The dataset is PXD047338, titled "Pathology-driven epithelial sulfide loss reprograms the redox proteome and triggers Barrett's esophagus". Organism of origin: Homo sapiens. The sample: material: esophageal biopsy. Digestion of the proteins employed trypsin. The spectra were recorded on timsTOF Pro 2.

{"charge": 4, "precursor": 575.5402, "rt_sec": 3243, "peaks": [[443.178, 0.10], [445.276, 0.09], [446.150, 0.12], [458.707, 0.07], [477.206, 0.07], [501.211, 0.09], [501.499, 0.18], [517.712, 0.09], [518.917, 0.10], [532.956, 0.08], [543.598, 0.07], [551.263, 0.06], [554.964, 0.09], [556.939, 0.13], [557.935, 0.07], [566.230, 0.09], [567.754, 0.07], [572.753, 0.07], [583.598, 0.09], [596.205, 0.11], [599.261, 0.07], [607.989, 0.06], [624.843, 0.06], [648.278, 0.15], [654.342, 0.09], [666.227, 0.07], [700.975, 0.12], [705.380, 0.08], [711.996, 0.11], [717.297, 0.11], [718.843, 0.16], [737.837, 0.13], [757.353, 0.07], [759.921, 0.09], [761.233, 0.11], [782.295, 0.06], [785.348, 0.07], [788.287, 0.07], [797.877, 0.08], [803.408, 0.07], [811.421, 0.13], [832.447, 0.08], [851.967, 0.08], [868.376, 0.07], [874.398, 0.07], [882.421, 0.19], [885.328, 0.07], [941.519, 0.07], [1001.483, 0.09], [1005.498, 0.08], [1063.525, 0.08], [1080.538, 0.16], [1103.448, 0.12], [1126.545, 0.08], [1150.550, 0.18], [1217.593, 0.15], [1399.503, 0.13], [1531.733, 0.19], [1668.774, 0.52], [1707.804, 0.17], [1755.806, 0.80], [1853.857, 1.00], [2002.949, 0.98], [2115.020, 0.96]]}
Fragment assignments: 1080.538 is y9, 1217.593 is y10 +H, 1531.733 is y14, 1668.774 is y15 +H, 1755.806 is y16 +S, 1001.483 is y18^2 +FV, 2115.020 is y19 +I, 445.276 is b4, 1063.525 is y9-NH3, 757.353 is y14-H2O^2
Interpretation: ALIFVSHGAGEHSGRYEELAR (very likely, 90%)
Modifications: none | Matched intensity: 31% | Bonds covered: 8 of 20 | Protein match: Monoglyceride lipase (MGLL, Q99685) | Protein's organism: Homo sapiens | Measured neutral mass: 2298.132 Da | Order taken from the database: A1-L2, G8-E11, S13-R21